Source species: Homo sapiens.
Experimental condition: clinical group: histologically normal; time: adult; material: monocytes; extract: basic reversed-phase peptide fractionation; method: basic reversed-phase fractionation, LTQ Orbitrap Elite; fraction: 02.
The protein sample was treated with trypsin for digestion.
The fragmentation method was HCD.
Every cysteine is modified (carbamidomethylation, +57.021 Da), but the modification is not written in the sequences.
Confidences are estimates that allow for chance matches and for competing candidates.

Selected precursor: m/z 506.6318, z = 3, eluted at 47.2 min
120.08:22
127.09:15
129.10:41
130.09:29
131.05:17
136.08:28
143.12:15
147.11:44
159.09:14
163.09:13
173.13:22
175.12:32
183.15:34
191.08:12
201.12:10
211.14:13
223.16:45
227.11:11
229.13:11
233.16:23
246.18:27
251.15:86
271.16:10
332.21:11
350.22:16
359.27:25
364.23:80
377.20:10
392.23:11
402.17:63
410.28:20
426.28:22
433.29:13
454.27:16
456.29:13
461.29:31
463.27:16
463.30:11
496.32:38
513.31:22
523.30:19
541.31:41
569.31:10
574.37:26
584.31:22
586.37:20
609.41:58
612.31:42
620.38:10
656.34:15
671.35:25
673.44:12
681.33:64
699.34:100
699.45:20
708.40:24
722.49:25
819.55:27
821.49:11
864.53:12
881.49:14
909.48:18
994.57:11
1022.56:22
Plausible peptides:
#1 [Carbamyl]-DSRPLSPILHIVK [confident, 99%]
Calculated mass: 1516.8726 Da
Precursor mass error: +0.7 ppm
Share of listed intensity explained: 56%
Protein match: Protein transport protein Sec24B (SEC24B, O95487)
Taxon: Homo sapiens
Measured neutral mass: 1516.874 Da
Assignments: 129.10: y1-H2O, 130.09: y1-NH3, 131.05: a1, 147.11: y1, 246.18: y2, 350.22: internal HIV, 359.27: y3, 364.23: internal ILH, 402.17: b3, 410.28: y7(2+), 454.27: internal SRPL, 461.29: internal PILH, 463.30: internal LHIV, 496.32: y4, 574.37: internal PILHI, 584.31: a5, 609.41: y5, 612.31: b5, 671.35: a6, 673.44: internal PILHIV, 681.33: b6-H2O, 699.34: b6, 722.49: y6, 819.55: y7, 881.49: a8, 909.48: b8, 994.57: a9, 1022.56: b9